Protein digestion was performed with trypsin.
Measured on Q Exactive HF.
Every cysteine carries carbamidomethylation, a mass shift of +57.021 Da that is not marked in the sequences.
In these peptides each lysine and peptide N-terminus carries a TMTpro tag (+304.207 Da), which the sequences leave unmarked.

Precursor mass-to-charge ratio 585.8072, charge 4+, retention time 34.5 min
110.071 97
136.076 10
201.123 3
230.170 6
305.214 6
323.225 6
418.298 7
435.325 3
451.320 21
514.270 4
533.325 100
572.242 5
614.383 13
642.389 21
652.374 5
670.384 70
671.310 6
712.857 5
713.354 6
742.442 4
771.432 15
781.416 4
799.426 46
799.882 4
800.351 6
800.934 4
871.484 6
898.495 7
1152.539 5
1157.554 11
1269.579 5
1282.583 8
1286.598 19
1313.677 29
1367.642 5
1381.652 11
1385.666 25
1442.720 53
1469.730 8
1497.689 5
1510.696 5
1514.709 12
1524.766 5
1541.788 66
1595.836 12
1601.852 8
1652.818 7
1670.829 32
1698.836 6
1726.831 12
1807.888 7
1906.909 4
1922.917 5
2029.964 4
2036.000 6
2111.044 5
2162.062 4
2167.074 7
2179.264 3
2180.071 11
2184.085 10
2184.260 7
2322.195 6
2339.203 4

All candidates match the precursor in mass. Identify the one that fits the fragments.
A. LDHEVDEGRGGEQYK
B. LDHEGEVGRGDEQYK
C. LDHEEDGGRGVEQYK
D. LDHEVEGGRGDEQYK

Best fit: D
b and y ion matches: 17 for A, 15 for B, 16 for C and 19 for D.

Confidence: 0.99
Fragment annotation: immonium H = 110.071; immonium Y = 136.076; tag ion = 305.214; b1 = 418.298; y1 = 451.320; b6++ = 514.270; b2 = 533.325; y2 = 614.383; a3 = 642.389; b3-H2O = 652.374; b3 = 670.384; y10-H2O++ = 712.857; y10-NH3++ = 713.354; y3 = 742.442; a4 = 771.432; b4-H2O = 781.416; b4 = 799.426; b12++ = 799.882; y4 = 871.484; b5 = 898.495; y9 = 1313.677; y10 = 1442.720; b11 = 1469.730; y11-NH3 = 1524.766; y11 = 1541.788; y12-H2O = 1652.818; y12 = 1670.829; a13 = 1698.836; b13 = 1726.831; y13 = 1807.888; y14 = 1922.917